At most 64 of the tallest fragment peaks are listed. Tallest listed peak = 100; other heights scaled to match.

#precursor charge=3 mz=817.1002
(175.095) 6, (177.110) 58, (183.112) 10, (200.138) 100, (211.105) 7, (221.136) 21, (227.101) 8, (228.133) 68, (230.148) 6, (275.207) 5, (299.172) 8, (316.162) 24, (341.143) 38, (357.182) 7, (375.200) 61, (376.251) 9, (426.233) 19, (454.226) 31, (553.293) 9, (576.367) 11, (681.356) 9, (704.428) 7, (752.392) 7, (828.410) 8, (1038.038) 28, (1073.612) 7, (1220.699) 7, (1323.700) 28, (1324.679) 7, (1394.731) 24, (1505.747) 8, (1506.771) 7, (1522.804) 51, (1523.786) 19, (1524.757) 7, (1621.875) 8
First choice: NLFPENLVQACFQQIQTVTKK (99%)
Modified residues: none
Calculated mass: 2448.2835 Da
Intensity explained: 73%
Backbone bonds with an ion: 12 of 20
Neutral mass: 2448.279 Da
Order taken from the database: N1-L2, P4-L7, Q13-I15, T17-V18
Assignments:
(175.095) 6 (unknown), (177.110) 58 (unknown), (183.112) 10 (unknown), (200.138) 100 (a2), (211.105) 7 (b2-NH3), (221.136) 21 (unknown), (227.101) 8 (int PE), (228.133) 68 (b2), (230.148) 6 (int TK), (275.207) 5 (y2), (299.172) 8 (unknown), (316.162) 24 (unknown), (341.143) 38 (int PEN), (357.182) 7 (unknown), (375.200) 61 (b3), (376.251) 9 (y3), (426.233) 19 (unknown), (454.226) 31 (int PENL), (553.293) 9 (int PENLV), (576.367) 11 (y5), (681.356) 9 (int PENLVQ), (704.428) 7 (y6), (752.392) 7 (unknown), (828.410) 8 (b7), (1038.038) 28 (y18 2+), (1073.612) 7 (y9), (1220.699) 7 (y10), (1323.700) 28 (y11), (1324.679) 7 (unknown), (1394.731) 24 (y12), (1505.747) 8 (y13-NH3), (1506.771) 7 (unknown), (1522.804) 51 (y13), (1523.786) 19 (unknown), (1524.757) 7 (unknown), (1621.875) 8 (y14)

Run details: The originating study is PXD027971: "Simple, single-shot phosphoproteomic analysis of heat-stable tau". Species in the dataset: Macaca mulatta and Rattus norvegicus. The sample: material: dorsolateral prefrontal cortex; time: 25.3 years of age; age group: aged; extract: heat-stable fraction, total lysate (unenriched). Proteolysis was carried out with trypsin. MS instrument: Q Exactive.